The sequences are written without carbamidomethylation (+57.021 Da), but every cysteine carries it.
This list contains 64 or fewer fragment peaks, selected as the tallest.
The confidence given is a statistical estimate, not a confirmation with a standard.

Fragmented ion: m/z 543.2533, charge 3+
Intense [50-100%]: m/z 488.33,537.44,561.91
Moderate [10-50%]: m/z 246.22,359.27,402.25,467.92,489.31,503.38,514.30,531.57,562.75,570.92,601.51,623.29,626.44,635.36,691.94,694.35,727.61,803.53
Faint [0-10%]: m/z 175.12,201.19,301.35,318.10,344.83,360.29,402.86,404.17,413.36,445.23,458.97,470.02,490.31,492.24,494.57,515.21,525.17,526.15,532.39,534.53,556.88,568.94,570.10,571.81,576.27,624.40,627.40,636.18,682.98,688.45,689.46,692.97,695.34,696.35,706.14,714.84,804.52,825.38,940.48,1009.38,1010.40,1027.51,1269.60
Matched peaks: 175.12 [y1 +R], 246.22 [y2 +A], 359.27 [y3 +I], 488.33 [y4 +E], 601.51 [y5 +L], 688.45 [y6 +S], 344.83 [y6^2], 803.53 [y7 +D], 402.25 [y7^2], 467.92 [y8^2 +M], 503.38 [y9^2 +A], 568.94 [y10^2 +M], 714.84 [y12^2 +EY], 492.24 [b4], 623.29 [b5 +M], 694.35 [b6 +A], 825.38 [b7 +M], 413.36 [b7^2], 940.48 [b8 +D], 1027.51 [b9 +S], 514.30 [b9^2], 570.92 [b10^2 +L], 1269.60 [b11 +E], 635.36 [b11^2], 691.94 [b12^2 +I], 727.61 [b13^2 +A], 458.97 [y8-H2O^2], 404.17 [b7-H2O^2], 1009.38 [b9-H2O], 561.91 [b10-H2O^2], 626.44 [b11-H2O^2], 682.98 [b12-H2O^2], 537.44 [p-H2O^3], 360.29 [y3 M+1], 489.31 [y4 M+1], 624.40 [b5 M+1], 695.34 [b6 M+1], 804.52 [y7 M+1]
First choice: AQEYMAMDSLEIAR
ID confidence: near certain
Elemental formula: C68H110N18O24S2 | Monoisotopic mass: 1626.7382 Da | Precursor mass error: -0.1 ppm | Intensity explained: 82% | Protein's organism: Eubacterium limosum | Precursor neutral mass: 1626.738 Da

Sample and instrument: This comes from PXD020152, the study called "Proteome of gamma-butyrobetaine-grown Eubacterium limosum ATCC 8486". Taxon: Eubacterium limosum. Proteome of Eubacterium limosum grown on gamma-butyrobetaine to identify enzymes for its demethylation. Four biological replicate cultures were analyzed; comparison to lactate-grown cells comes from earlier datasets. Experimental condition: strain: ATCC 8486; genome: CP019962.1; material: cells; treatment: gamma-butyrobetaine as growth substrate; dose: 50 mM; medium: defined anaerobic low salt medium. For digestion, trypsin was used. These spectra were measured on Orbitrap Fusion. The fragment scans are low resolution (about ±0.5 m/z).